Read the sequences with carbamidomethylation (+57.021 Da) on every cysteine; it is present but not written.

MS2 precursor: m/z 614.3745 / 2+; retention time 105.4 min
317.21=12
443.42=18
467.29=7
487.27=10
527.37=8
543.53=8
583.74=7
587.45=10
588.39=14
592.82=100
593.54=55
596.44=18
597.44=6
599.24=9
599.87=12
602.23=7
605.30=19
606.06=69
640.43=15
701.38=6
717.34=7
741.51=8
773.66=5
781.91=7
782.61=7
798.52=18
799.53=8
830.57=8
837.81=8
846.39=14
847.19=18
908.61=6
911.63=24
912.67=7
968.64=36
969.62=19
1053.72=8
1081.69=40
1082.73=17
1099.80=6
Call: [+43.0058]-VVREITGLGLK, leaning, 80%
Precursor neutral mass: 1226.734 Da
Assignments: b10 = 1081.69 | b9 = 968.64 | b8 = 911.63 | prec-18^2+ = 605.30 | b7 = 798.52 | b10 iso1 = 1082.73 | b5 = 640.43 | y6 = 588.39 | y3 = 317.21 | y5 = 487.27 | y10^2+ = 543.53 | b6 = 741.51 | b4 = 527.37 | b7 iso1 = 799.53 | a10 = 1053.72 | y8 = 830.57 | b8 iso1 = 912.67 | y7 = 701.38

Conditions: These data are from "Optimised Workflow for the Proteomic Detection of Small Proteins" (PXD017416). Origin (species): Bacillus subtilis subsp. subtilis str. 168. Sample details: strain: 168 trp+; material: cells; extract: Lys-C digest; method: LTQ Orbitrap Elite, CID. The fragments were produced by CID. Low-resolution MS/MS; allow 0.5 m/z on fragment masses.